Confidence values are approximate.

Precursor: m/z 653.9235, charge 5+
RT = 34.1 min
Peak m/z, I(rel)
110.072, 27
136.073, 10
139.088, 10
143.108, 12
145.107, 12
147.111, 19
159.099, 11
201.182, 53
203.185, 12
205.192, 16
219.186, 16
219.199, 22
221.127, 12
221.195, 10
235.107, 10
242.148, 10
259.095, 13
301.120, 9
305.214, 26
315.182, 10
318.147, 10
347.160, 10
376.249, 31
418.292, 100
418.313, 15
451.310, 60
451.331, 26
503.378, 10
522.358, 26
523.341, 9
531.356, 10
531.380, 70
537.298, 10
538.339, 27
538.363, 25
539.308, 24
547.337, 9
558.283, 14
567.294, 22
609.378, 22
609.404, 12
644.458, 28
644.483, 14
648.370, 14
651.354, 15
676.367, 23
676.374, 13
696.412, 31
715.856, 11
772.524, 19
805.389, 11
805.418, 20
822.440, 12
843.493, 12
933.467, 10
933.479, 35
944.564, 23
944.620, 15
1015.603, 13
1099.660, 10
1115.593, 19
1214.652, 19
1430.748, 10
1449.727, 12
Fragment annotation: y1 +K(+304.21) 451.31, y2 +A 522.36, b1 +(+304.21)-A 376.25, b2 +Y 539.31, b3 +H 676.37, b4 +E 805.42, b5 +Q 933.48, b7(2+) +LS 567.29, b7-H2O 1115.59, b7-H2O(2+) 558.28, b8-H2O 1214.65, b9-H2O(2+) 651.35, b10-H2O 1430.75, b10-H2O(2+) 715.86, a3 648.37, imm. H 110.07, imm. Y 136.07, intact tag 305.21
Possible identities:
- (+304.21)-AYHEQLSVSEITNSAFEPSSMMAK(+304.21) - probable, 90%
Molecular formula: C128[13C]14H225N35[15N]2O46S2 | Calculated monoisotopic mass: 3264.6256 Da | Error: -13.6 ppm | Intensity explained: 32% | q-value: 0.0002 | Protein: Tubulin alpha chain (Ahy_A09g042246, A0A445BF91) | Precursor neutral mass: 3264.581 Da | Order taken from the database: L6-S7, V8-M22

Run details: Taxonomy: Arachis hypogaea. Sample conditions: run type: fraction series; material: shell; extract: high-pH reversed-phase peptide fraction; itraq channels: mixed treatment conditions. Peptides were produced with trypsin as the protease. The data come from TripleTOF 5600.